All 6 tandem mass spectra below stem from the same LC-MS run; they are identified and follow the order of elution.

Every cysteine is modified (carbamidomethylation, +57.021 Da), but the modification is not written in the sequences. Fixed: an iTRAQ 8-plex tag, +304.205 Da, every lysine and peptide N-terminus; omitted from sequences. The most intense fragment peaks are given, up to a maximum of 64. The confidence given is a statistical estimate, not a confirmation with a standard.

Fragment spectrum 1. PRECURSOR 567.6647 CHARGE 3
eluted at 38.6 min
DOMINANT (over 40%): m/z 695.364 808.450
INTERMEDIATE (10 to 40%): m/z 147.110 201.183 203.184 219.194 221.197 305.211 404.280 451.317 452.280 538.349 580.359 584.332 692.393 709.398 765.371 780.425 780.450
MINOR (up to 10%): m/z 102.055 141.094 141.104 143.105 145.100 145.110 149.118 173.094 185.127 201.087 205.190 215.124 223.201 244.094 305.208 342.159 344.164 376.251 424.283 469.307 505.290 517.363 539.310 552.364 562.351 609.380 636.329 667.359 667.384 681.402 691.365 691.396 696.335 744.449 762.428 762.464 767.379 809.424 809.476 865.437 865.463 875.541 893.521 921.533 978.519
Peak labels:
| m/z | ion |
|---|---|
| 102.055 | E immonium |
| 185.127 | int(LA) |
| 201.087 | int(AE) |
| 244.094 | int(DQ) |
| 305.211 | cleaved tag |
| 424.283 | a(1) |
| 451.317 | y(1) |
| 452.280 | b(1) |
| 539.310 | a(2) |
| 562.351 | y(2)-H2O |
| 580.359 | y(2) |
| 691.396 | y(3)-H2O |
| 695.364 | b(3) |
| 709.398 | y(3) |
| 762.428 | y(4)-H2O |
| 780.450 | a(4) |
| 808.450 | b(4) |
| 893.521 | y(5) |
| 921.533 | b(5) |
Leading candidate: FDQLLAEEK (probable)
Formula: C63[13C]14H125N17[15N]2O23
Matched intensity: 49%
Order not shown by the fragments: D2-Q3

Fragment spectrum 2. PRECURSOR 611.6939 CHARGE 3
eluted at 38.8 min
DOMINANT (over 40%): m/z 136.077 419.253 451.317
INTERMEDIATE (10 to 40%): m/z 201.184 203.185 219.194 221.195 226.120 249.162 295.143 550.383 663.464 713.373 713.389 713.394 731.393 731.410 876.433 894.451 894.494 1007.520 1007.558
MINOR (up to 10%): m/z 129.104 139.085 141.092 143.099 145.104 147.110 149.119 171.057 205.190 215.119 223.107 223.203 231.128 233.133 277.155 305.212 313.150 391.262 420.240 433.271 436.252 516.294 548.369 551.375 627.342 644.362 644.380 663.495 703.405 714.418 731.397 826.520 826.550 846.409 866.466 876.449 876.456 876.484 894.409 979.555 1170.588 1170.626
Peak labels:
| m/z | ion |
|---|---|
| 136.077 | Y immonium |
| 277.155 | int(YL) |
| 305.212 | cleaved tag |
| 313.150 | int(PQS) |
| 391.262 | a(1) |
| 419.253 | b(1) |
| 451.317 | y(1) |
| 550.383 | y(2) |
| 627.342 | b(3)-NH3 |
| 644.362 | b(3) |
| 663.464 | y(3) |
| 703.405 | a(4) |
| 713.389 | b(4)-H2O |
| 731.397 | b(4) |
| 826.520 | y(4) |
| 866.466 | a(5) |
| 876.449 | b(5)-H2O |
| 894.451 | b(5) |
| 1007.558 | b(6) |
| 1170.626 | b(7) |
Leading candidate: NPQSYLYLVK (secure)
Formula: C72[13C]14H137N19[15N]2O22
Matched intensity: 56%
Protein match: Unconventional myosin-Ic (Myo1c, Q9WTI7)
Order not shown by the fragments: P2-Q3

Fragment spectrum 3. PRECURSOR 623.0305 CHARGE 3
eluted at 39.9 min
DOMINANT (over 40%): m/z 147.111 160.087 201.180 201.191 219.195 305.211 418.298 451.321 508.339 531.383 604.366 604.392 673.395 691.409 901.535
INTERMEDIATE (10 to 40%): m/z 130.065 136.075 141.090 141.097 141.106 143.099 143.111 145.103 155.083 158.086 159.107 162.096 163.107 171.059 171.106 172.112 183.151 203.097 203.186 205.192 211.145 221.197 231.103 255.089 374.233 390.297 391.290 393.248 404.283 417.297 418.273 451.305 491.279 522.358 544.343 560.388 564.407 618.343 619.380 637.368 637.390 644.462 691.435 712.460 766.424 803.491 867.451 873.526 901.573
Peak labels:
| m/z | ion |
|---|---|
| 305.211 | cleaved tag |
| 390.297 | a(1) |
| 418.298 | b(1) |
| 451.321 | y(1) |
| 508.339 | y(2) |
| 604.366 | b(2) |
| 619.380 | y(3)-H2O |
| 637.390 | y(3) |
| 673.395 | b(3)-H2O |
| 691.409 | b(3) |
| 766.424 | y(4) |
| 901.535 | b(5) |
Leading candidate: IWSPLVTEEGK (secure)
Formula: C72[13C]14H139N19[15N]2O24
Matched intensity: 32%
Protein match: PDZ and LIM domain protein 1 (Pdlim1, O70400)
Order not shown by the fragments: P4-L5, V6-T7

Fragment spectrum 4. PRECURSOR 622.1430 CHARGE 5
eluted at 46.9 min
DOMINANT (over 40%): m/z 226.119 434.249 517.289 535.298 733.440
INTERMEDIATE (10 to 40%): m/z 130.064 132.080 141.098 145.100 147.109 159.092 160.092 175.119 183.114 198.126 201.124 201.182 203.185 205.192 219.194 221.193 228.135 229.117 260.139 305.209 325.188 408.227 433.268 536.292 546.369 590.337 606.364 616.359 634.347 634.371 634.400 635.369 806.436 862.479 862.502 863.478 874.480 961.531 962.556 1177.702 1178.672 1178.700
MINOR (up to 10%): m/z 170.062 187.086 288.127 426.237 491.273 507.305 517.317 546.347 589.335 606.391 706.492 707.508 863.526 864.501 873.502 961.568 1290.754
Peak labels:
| m/z | ion |
|---|---|
| 159.092 | W immonium |
| 175.119 | y(1) |
| 228.135 | int(IGG) |
| 325.188 | int(VPQ) |
| 426.237 | int(PQVT) |
| 434.249 | b(1) |
| 507.305 | a(2) |
| 517.289 | b(2)-H2O |
| 535.298 | b(2) |
| 589.335 | y(8)(2+) |
| 616.359 | b(3)-H2O |
| 634.371 | b(3) |
| 706.492 | y(3) |
| 733.440 | b(4) |
| 862.479 | b(5) |
| 961.568 | b(6) |
| 1177.702 | y(8) |
| 1290.754 | y(9) |
Leading candidate: ETVVEVPQVTWEDIGGLEDVKR (probable)
Formula: C124[13C]14H224N34[15N]2O44
Matched intensity: 36%
Protein match: Transitional endoplasmic reticulum ATPase (Vcp, Q01853)
Order not shown by the fragments: P7-D13, G15-D19, V20-K21

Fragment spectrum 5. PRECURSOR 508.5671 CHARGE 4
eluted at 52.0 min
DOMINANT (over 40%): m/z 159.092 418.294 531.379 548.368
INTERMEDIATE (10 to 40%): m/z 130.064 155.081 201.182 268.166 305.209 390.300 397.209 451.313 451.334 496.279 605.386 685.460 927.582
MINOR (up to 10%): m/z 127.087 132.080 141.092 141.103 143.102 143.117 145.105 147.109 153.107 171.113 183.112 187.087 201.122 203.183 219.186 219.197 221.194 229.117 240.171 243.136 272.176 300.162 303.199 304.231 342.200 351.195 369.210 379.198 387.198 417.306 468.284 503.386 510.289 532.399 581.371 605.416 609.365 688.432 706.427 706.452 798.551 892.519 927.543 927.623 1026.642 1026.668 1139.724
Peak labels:
| m/z | ion |
|---|---|
| 127.087 | int(PG-CO) |
| 143.117 | int(GI-CO) |
| 155.081 | int(PG) |
| 159.092 | W immonium |
| 171.113 | int(GI) |
| 201.122 | int(EV-CO) |
| 229.117 | int(EV) |
| 268.166 | int(LPG) |
| 303.199 | y(3)(2+) |
| 305.209 | cleaved tag |
| 342.200 | int(IEV) |
| 390.300 | a(1) |
| 397.209 | int(PGIE) |
| 418.294 | b(1) |
| 451.313 | y(1) |
| 496.279 | int(PGIEV) |
| 503.386 | a(2) |
| 531.379 | b(2) |
| 548.368 | y(2) |
| 605.386 | y(3) |
| 685.460 | b(4) |
| 688.432 | y(4)-H2O |
| 706.452 | y(4) |
| 798.551 | b(5) |
| 892.519 | y(5) |
| 927.582 | b(6) |
| 1026.642 | b(7) |
| 1139.724 | b(8) |
Leading candidate: LLPGIEVLWTGPK (secure)
Formula: C83[13C]14H159N21[15N]2O23
Matched intensity: 68%
Protein match: Protein O-GlcNAcase (Oga, Q9EQQ9)
Order not shown by the fragments: P3-G4

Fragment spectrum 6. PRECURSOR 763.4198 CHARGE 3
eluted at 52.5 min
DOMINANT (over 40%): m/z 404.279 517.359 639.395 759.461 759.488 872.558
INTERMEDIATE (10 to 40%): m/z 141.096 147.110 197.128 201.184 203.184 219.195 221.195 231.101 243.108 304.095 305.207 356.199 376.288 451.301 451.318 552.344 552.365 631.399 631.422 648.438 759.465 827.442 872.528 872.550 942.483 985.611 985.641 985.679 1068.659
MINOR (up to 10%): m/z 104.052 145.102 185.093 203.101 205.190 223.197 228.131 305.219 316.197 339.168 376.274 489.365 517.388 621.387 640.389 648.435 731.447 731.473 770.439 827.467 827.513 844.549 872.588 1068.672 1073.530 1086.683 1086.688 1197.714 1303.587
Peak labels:
| m/z | ion |
|---|---|
| 104.052 | M immonium |
| 304.095 | int(MDG) |
| 376.288 | a(1) |
| 404.279 | b(1) |
| 451.318 | y(1) |
| 489.365 | a(2) |
| 517.359 | b(2) |
| 552.365 | y(2) |
| 621.387 | y(3)-H2O |
| 631.399 | b(3) |
| 639.395 | y(3) |
| 731.473 | a(4) |
| 759.465 | b(4) |
| 770.439 | y(4) |
| 827.467 | y(5) |
| 844.549 | a(5) |
| 872.550 | b(5) |
| 942.483 | y(6) |
| 985.641 | b(6) |
| 1068.672 | b(7)-H2O |
| 1073.530 | y(7) |
| 1086.683 | b(7) |
| 1197.714 | b(8)-H2O |
Leading candidate: VINQILTEMDGMSTK (secure)
Formula: C84[13C]14H170N24[15N]2O31S2
Matched intensity: 41%
Protein match: Transitional endoplasmic reticulum ATPase (Vcp, Q01853)
Order not shown by the fragments: none

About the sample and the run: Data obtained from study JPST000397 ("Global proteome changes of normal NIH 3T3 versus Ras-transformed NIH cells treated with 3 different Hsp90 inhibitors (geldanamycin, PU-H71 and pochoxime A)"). This sample is of Mus musculus origin. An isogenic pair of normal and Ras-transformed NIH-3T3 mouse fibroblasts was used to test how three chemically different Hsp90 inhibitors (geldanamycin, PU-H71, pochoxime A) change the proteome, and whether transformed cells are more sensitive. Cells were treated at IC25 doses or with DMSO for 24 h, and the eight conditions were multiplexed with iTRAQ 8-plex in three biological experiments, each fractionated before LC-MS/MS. Experimental condition: material: cultured fibroblast cells; time: 24 h treatment; medium: DMEM with 10% fetal bovine serum; mixed in run: normal NIH-3T3 and Ras-transformed NIH-3T3 cells treated with vehicle (DMSO), geldanamycin, PU-H71 or pochoxime A. Proteolysis: trypsin. Acquisition instrument: TripleTOF 5600.